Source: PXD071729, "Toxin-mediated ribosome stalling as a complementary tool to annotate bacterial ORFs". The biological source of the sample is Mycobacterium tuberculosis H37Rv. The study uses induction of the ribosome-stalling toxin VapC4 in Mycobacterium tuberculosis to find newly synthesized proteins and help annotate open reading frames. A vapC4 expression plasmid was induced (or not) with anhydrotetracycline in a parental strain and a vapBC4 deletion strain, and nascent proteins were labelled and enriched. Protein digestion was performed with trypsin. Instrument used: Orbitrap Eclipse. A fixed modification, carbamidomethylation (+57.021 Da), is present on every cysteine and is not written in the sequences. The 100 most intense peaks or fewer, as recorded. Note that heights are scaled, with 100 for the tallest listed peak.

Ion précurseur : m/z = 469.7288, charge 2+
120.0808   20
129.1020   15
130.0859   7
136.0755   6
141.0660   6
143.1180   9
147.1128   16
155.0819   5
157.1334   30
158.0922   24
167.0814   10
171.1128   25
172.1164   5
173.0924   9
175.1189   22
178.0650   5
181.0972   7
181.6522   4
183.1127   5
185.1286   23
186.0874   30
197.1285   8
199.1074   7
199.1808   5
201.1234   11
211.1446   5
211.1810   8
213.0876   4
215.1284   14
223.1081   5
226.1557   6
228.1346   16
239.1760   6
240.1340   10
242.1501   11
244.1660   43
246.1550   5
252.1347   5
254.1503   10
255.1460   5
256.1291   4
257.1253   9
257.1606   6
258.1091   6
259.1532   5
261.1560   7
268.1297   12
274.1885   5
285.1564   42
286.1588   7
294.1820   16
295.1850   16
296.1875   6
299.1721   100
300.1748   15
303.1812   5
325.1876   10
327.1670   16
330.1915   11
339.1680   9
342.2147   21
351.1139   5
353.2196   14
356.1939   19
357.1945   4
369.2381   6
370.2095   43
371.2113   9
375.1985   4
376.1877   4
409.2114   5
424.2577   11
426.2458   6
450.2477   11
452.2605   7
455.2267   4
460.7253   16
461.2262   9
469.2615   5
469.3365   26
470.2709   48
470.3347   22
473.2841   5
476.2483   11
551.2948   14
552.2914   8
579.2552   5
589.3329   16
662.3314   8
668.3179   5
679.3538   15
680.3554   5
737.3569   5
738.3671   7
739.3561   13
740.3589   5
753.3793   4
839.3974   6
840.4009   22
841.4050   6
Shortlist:
1. QMQTGFAR	90%
Modifications: none | Calculated mass: 937.4440 Da | Error: -1.0 ppm | Protein: NADH-quinone oxidoreductase subunit L (nuoL, P9WIW1) | Organism: Mycobacterium tuberculosis | Residues the ladder does not order: Q1-M2, G5-F6
Peaks accounted for: {"175.12": "y1", "246.16": "y2", "450.25": "y4", "551.29": "y5", "679.35": "y6", "158.09": "y1-NH3", "662.33": "y6-NH3", "460.73": "prec-H2O++", "120.08": "F immonium", "461.23": "prec-H2O++ iso1", "680.36": "y6 iso1"}